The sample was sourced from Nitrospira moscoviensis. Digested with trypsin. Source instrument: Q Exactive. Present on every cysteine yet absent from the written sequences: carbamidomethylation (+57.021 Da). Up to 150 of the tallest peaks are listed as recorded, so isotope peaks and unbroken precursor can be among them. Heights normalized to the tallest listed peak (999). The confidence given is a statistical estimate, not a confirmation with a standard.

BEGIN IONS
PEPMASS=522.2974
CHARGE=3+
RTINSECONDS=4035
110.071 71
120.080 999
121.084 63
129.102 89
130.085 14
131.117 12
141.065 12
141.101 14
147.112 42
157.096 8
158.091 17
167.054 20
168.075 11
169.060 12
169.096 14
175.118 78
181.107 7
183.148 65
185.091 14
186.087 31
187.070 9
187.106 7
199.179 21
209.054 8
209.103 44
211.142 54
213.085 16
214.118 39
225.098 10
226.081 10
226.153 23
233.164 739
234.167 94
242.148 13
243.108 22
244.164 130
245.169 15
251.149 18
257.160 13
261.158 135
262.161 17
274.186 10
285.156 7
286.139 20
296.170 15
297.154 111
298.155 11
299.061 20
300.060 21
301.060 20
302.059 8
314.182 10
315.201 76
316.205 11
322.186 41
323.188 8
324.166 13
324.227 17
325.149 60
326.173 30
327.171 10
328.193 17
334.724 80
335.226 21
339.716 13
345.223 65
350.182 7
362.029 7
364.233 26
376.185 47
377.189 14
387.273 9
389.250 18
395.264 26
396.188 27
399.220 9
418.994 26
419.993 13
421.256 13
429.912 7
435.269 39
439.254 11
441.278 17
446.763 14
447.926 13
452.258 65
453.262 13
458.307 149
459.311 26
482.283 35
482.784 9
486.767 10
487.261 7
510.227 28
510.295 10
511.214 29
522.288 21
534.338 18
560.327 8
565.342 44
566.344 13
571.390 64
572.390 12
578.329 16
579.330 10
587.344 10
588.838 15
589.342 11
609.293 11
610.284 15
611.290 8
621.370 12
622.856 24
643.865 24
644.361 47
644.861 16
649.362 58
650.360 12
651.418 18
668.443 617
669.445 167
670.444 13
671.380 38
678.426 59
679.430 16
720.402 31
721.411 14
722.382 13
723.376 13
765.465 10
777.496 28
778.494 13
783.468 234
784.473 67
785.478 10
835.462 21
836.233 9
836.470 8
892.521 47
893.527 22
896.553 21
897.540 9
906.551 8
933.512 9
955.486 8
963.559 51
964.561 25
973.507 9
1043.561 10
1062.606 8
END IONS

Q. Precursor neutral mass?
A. Neutral mass: 1563.870 Da; formula: (m/z − 1.00728) × 3.

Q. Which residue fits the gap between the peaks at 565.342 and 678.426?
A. For a gap of 113.084, the match is leucine or isoleucine (L/I), with residue mass 113.084.

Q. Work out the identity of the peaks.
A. Imm-F (120.080) | a2 (233.164) | b2 (261.158) | y2 (244.164) | a2 isotope (234.167) | y1-H2O (129.102) | y3 (315.201) | Imm-H (110.071) | y4 (452.258) | Imm-F isotope (121.084) | y6 (678.426) | y9 (963.559) | y8 (892.521) | int(HA) (209.103) | y5 (565.342) | y1 (147.112) | int(LHA) (322.186) | int(LLHA) (435.269) | int(GGV) (214.118) | y9^2+ (482.283) | int(QG) (186.087) | y7 (777.496) | int(LLH) (364.233) | y9 isotope (964.561) | y13-H2O^2+ (643.865) | y2-H2O (226.153) | int(QGG) (243.108) | y8 isotope (893.527) | int(VAD) (286.139) | int(LH) (251.149) | y7^2+ (389.250) | int(QG-CO) (158.091) | b2 isotope (262.161) | y6 isotope (679.430) | y2 isotope (245.169) | y12^2+ (588.838) | int(AP-CO) (141.101) | y1-NH3 (130.085) | int(AP) (169.096) | y8^2+ (446.763) | y5 isotope (566.344) | y7 isotope (778.494) | y4 isotope (453.262) | int(IQ) (242.148) | y6^2+ (339.716) | y12^2+ isotope (589.342) | y3 isotope (316.205) | int(AD) (187.070) | y9^2+ isotope (482.784) | int(ADVL) (399.220) | y11^2+ (560.327) | int(LHA) isotope (323.188) | int(GV) (157.096) | int(GGVA) (285.156) | int(HA-CO) (181.107)

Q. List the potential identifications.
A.
* FIQGGVADVLLHAPK | 0.99

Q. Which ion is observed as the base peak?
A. The peak at m/z 120.080 belongs to Imm-F, i.e. the immonium ion of phenylalanine.